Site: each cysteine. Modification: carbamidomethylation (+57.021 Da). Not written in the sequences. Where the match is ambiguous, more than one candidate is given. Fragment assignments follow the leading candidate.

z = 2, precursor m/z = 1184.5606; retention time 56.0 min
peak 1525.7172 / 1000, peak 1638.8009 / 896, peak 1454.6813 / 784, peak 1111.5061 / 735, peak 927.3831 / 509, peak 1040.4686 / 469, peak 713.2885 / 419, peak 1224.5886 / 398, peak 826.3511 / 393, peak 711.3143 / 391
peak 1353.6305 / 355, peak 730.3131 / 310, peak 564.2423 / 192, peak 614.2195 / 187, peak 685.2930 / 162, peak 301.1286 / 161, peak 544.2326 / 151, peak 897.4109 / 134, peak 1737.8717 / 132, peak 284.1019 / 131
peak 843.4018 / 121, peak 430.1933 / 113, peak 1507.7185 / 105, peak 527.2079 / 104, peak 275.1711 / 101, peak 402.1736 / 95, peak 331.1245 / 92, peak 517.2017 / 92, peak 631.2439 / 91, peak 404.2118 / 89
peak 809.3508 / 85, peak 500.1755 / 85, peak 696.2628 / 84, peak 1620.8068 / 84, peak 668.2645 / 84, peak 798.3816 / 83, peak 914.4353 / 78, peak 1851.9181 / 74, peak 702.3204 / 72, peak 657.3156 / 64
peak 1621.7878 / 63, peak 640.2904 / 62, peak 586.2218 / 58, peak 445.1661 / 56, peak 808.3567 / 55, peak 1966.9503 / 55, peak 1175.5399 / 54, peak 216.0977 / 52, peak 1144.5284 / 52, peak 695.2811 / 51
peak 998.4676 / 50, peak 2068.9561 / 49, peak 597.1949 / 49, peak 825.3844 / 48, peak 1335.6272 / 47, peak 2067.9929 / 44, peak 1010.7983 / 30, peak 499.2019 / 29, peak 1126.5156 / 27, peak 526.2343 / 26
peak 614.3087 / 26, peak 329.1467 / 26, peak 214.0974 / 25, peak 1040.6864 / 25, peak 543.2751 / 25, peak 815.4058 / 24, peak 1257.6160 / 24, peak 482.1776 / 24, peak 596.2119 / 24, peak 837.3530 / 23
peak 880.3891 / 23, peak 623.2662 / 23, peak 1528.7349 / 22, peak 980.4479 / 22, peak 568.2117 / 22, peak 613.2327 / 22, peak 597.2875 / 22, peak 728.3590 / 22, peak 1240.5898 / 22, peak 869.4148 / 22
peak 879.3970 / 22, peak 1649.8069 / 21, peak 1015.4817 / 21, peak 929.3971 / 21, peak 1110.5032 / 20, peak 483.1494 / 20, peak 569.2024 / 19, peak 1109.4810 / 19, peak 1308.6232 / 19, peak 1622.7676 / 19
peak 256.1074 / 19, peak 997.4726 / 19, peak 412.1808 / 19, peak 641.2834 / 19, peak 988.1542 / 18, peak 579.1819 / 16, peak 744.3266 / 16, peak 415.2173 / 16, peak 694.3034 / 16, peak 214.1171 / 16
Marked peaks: 214.1171 -> NV internal, 216.0977 -> NT internal, 275.1711 -> y_3, 284.1019 -> b_2-NH3, 301.1286 -> b_2, 329.1467 -> DNV internal, 331.1245 -> NTD internal, 402.1736 -> b_3, 404.2118 -> y_4, 415.2173 -> LATE internal, 430.1933 -> TDNV internal, 445.1661 -> NTDN internal, 500.1755 -> b_4-NH3, 517.2017 -> b_4, 564.2423 -> y_5, 613.2327 -> b_5-H2O, 614.2195 -> b_5-NH3, 631.2439 -> b_5, 702.3204 -> a_6, 711.3143 -> y_6, 713.2885 -> b_6-NH3, 730.3131 -> b_6, 815.4058 -> a_7, 825.3844 -> b_7-H2O, 843.4018 -> b_7, 897.4109 -> b_8-NH3, 914.4353 -> b_8, 927.3831 -> y_8, 997.4726 -> b_9-H2O, 998.4676 -> b_9-NH3, 1015.4817 -> b_9, 1040.4686 -> y_9, 1111.5061 -> y_10, 1126.5156 -> b_10-H2O, 1144.5284 -> b_10, 1175.5399 -> p-H2O++, 1224.5886 -> y_11, 1240.5898 -> b_11-NH3, 1257.6160 -> b_11, 1335.6272 -> y_12-H2O, 1353.6305 -> y_12, 1454.6813 -> y_13, 1507.7185 -> y_14-H2O, 1525.7172 -> y_14, 1620.8068 -> y_15-H2O, 1621.7878 -> y_15-NH3, 1638.8009 -> y_15, 1737.8717 -> y_16, 1851.9181 -> y_17, 1966.9503 -> y_18, 2067.9929 -> y_19
Interpretation: WNTDNVLATEIALTDFCEGAK
Estimated confidence: 99%
Modified residues: only the fixed ones; Precursor mass error: +0.6 ppm; Share of listed intensity explained: 80%; Backbone bonds with an ion: 16 of 20; Measured neutral mass: 2367.107 Da

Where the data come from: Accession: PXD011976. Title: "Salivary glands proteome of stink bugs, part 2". The sample comes from Nezara viridula. The sample: material: salivary glands; sex and stage: mature female; extract: soluble protein extract, trypsin digest. Proteins were proteolysed with trypsin. Instrument = Q Exactive Plus.